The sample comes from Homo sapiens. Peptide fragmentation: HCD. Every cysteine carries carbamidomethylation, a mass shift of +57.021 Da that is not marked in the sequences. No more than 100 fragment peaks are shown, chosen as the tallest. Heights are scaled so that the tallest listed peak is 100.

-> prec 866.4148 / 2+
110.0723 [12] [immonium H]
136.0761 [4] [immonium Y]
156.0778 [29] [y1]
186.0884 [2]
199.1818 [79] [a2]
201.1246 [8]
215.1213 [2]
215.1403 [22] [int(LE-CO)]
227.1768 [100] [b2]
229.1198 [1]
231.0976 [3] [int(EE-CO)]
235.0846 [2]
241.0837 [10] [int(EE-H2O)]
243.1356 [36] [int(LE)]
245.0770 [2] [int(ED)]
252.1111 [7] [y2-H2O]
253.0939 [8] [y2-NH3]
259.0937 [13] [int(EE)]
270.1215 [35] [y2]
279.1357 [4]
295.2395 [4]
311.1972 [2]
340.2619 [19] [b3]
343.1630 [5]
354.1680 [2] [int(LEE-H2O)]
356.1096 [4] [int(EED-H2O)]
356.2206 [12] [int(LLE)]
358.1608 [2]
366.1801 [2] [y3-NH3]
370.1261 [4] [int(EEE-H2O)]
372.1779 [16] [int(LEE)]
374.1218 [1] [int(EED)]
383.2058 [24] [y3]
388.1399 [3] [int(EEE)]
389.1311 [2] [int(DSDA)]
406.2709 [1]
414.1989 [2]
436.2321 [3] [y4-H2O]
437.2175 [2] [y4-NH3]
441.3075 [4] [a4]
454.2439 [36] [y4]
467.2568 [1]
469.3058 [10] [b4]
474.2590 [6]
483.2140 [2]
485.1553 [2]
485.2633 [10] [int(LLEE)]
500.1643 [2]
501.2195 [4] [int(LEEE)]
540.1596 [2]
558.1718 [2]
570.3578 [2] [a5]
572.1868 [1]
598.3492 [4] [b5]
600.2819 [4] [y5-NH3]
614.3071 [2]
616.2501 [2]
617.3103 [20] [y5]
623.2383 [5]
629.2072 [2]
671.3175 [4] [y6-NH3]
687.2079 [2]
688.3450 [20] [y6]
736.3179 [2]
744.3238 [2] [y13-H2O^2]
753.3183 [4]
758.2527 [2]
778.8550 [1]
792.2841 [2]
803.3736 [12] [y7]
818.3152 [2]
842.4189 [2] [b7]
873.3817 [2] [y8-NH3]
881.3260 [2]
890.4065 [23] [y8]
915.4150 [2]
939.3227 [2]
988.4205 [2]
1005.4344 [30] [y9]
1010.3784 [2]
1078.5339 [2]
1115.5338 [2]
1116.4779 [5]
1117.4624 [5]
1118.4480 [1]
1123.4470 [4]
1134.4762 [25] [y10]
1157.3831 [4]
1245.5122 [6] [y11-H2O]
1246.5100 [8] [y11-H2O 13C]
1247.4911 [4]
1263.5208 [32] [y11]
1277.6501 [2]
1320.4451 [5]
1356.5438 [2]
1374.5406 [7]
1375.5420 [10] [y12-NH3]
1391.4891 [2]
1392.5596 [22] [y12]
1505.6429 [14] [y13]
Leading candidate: LLLEEEDSDAYALNH (confidence 99%)
Modifications: none
Elemental formula: C75H114N18O29
Explained intensity: 85%
Bonds covered: 13 of 14
Protein match: POU domain class 2-associating factor 1 (POU2AF1, Q16633)
Taxon: Homo sapiens
Measured neutral mass: 1730.815 Da
Order not shown by the fragments: none